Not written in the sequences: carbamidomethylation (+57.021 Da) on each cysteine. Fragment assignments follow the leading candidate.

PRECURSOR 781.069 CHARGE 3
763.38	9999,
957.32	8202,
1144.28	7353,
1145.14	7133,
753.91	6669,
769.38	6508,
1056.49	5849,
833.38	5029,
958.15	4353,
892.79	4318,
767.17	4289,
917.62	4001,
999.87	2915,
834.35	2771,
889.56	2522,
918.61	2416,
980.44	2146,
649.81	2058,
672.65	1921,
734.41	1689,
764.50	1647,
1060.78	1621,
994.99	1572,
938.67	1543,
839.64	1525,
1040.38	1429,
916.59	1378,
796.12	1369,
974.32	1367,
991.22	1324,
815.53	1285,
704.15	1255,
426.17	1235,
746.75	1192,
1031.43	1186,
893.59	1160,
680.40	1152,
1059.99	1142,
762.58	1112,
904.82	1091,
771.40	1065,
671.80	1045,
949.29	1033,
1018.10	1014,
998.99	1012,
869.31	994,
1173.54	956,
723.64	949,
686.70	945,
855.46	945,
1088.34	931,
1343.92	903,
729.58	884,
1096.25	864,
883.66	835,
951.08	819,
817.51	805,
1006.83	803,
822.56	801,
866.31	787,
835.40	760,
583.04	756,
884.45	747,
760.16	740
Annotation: 680.40 y6, 767.17 y7, 866.31 y8, 980.44 y9, 753.91 y14^2, 892.79 y16^2, 999.87 y18^2, 1056.49 y19^2, 904.82 b16^2, 1040.38 b19^2, 426.17 b4-H2O, 729.58 b13-H2O^2, 822.56 b15-H2O^2, 991.22 b18^2 or y18-H2O^2
Call: QTITIYDVAREANVSM(ox)ATVSR
Confidence in the match: 0.99
Monoisotopic mass: 2340.1744 Da; Explained intensity: 25%; Bonds covered: 10 of 20; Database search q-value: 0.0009; Residues whose order the peaks leave open: Q1-T2, T4-I5, Y6-D7, V8-A12, A17-V19, S20-R21

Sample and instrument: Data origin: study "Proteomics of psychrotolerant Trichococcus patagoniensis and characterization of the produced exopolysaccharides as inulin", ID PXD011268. Sample origin: Trichococcus patagoniensis. Sample details: strain: DSM 18806T; material: cells; treatment: growth at 0 °C; extract: French press lysate, in-gel tryptic digest; fraction: gel slice c. Proteins were digested with trypsin. For these measurements the instrument was LTQ Orbitrap and fragmentation was done by CID. Fragments were measured at unit resolution, so match them within 0.5 m/z.